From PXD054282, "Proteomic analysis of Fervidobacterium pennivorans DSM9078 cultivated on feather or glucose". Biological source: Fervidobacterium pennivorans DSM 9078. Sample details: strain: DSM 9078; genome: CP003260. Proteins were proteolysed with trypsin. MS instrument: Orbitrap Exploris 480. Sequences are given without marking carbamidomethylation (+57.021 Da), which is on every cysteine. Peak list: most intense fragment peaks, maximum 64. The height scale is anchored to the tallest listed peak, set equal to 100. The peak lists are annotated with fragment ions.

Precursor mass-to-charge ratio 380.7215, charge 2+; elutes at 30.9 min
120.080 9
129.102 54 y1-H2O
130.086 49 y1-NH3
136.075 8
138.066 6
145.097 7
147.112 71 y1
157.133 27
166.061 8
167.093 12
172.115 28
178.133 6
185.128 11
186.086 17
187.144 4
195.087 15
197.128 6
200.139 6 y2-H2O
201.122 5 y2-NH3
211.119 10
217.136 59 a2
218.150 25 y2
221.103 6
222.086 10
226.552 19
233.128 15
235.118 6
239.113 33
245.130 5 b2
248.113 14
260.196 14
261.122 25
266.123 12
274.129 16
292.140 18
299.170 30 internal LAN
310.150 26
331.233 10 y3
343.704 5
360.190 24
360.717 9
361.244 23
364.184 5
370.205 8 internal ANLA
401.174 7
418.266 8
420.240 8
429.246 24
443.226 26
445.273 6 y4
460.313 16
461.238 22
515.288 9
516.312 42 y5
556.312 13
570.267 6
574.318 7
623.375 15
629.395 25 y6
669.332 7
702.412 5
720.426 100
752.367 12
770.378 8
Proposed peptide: MLANLAK
Conf.: 99%
Lower-ranked matches: none in contention
Theoretical neutral mass: 759.4313 Da
Error: -3.7 ppm
Explained intensity: 35%
Cleavages seen: 6 of 6
Source protein: 2-amino-4-ketopentanoate thiolase (Ferpe_1991, H9UEU6)
Taxon: Fervidobacterium pennivorans
Order not shown by the fragments: none
Likely co-fragmented peptide: LATHPYVTIK (3+, m/z 381.56): b2 (185.128), y2 (260.196), y3 (361.244), y4 (460.313), y5 (623.375), y6 (720.426)